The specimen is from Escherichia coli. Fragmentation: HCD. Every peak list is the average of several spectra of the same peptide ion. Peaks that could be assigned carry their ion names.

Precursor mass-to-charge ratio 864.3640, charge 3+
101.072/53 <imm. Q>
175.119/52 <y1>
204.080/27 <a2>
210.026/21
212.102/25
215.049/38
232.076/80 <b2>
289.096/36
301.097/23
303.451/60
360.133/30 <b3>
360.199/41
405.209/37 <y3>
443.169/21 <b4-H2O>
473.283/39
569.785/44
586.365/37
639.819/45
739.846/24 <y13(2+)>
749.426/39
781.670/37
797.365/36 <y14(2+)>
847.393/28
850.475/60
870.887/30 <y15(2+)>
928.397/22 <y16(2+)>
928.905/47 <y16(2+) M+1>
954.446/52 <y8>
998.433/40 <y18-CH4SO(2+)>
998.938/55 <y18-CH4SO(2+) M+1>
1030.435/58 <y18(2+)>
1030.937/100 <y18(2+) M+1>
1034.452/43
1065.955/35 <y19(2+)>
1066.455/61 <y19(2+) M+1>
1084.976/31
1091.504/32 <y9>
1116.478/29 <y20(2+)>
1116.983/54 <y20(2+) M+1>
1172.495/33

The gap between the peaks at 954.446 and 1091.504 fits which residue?
Delta = 137.058; match: histidine (H) (residue mass 137.059).

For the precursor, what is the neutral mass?
The value is 2590.070 Da, the product of (m/z − 1.00728) and 3.

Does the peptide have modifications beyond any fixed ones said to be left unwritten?
Yes (carbamidomethylation on C2 and oxidation on M7).

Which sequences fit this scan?
- AC(cam)QTAGM(ox)DFDSTQAHSALYDTER (confidence 0.99)

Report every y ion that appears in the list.
y1, y3, y8, y9, y13, y14, y15, y16, y18, y19 and y20.

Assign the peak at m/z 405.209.
The signal at m/z 405.209 is annotated y3: the last 3 residues (TER), charge 1+.

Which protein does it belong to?
Ribonuclease T (rnt, P30014), residues 167 to 189.

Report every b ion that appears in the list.
b2 and b3.